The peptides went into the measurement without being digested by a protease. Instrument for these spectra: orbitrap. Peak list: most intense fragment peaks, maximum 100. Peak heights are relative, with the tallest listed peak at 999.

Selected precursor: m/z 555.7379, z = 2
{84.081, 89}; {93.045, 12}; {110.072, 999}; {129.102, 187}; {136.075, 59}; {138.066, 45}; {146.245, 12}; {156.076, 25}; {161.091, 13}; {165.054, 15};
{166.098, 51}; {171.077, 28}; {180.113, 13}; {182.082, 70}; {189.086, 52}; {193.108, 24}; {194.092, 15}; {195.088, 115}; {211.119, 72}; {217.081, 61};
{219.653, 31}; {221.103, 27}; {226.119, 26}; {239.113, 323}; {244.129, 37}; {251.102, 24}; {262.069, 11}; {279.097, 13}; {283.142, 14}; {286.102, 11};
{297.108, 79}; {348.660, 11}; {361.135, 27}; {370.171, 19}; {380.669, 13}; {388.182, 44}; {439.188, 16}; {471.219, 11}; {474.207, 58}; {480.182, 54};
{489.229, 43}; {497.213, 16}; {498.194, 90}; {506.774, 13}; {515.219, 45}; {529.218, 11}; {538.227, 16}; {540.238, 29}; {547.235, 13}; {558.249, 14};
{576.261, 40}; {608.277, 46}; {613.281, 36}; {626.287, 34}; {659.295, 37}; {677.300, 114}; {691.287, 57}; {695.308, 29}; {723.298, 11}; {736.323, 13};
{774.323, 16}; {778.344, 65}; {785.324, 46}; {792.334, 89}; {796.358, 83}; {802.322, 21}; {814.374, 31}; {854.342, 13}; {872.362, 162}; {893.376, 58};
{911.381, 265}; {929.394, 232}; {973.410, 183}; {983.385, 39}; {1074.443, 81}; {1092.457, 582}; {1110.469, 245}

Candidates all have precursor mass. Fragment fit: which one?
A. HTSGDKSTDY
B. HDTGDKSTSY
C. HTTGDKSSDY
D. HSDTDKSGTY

Candidate A: HTSGDKSTDY. The counts of b and y ions that match are 11 for A, 3 for B, 7 for C and 3 for D.

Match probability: 0.99
Annotated peaks: 110.072 = imm. H, 239.113 = b2, 911.381 = b9-H2O, 1110.469 = precursor, 929.394 = b9, 973.410 = y9, 872.362 = y8, 498.194 = b5, 84.081 = imm. K-NH3, 796.358 = b8-H2O, 297.108 = y2, 211.119 = a2, 182.082 = y1, 217.081 = int. TD, 136.075 = imm. Y, 480.182 = b5-H2O, 189.086 = int. TS, 608.277 = b6-H2O, 785.324 = y7, 388.182 = int. SGDK, 244.129 = int. DK, 613.281 = y5, 626.287 = b6, 814.374 = b8, 695.308 = b7-H2O, 171.077 = int. TS-H2O, 361.135 = int. TSGD, 221.103 = b2-H2O, 279.097 = y2-H2O, 161.091 = int. TS-CO